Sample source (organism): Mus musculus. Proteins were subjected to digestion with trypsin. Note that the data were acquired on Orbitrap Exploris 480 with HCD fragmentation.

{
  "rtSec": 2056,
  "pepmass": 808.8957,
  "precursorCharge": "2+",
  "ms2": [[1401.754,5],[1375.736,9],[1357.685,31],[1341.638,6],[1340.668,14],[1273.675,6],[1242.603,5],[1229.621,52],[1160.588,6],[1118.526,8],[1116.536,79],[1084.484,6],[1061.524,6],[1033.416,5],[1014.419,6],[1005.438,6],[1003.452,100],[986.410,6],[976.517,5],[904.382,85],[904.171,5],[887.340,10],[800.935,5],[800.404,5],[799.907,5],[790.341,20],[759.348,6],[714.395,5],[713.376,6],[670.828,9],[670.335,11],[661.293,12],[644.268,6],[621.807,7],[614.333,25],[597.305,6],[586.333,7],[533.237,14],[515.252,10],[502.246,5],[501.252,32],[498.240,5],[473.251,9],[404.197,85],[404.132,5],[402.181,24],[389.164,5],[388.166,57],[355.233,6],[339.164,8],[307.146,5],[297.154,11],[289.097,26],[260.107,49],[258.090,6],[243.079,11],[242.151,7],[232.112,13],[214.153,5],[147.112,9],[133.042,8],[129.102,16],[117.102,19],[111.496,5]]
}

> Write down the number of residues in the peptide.
Residues: 13.

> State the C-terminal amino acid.
K (lysine).

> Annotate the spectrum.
{"147.112": "y1", "307.146": "y2", "404.197": "y3", "533.237": "y4", "661.293": "y5", "790.341": "y6", "904.382": "y7", "1003.452": "y8", "1116.536": "y9", "1229.621": "y10", "1357.685": "y11", "260.107": "b2", "388.166": "b3", "501.252": "b4", "614.333": "b5", "129.102": "y1-H2O", "644.268": "y5-NH3", "670.335": "y11-H2O++", "670.828": "y11-NH3++", "597.305": "b5-NH3", "232.112": "a2", "473.251": "a4", "214.153": "int QL-CO", "242.151": "int QL", "258.090": "int PC(+57.02)", "289.097": "int C(+57.02)Q", "355.233": "int QLL", "402.181": "int C(+57.02)QL", "133.042": "Imm-C(cam)"}

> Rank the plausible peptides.
VC(+57.02)QLLVNEQEPC(+57.02)K
Probability correct: 99%
Not ruled out: n/a

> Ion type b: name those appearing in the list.
b2, b3, b4 and b5.

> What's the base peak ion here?
The annotation at m/z 1003.452 is y8, which stands for the last 8 residues (VNEQEPCK), charge 1+.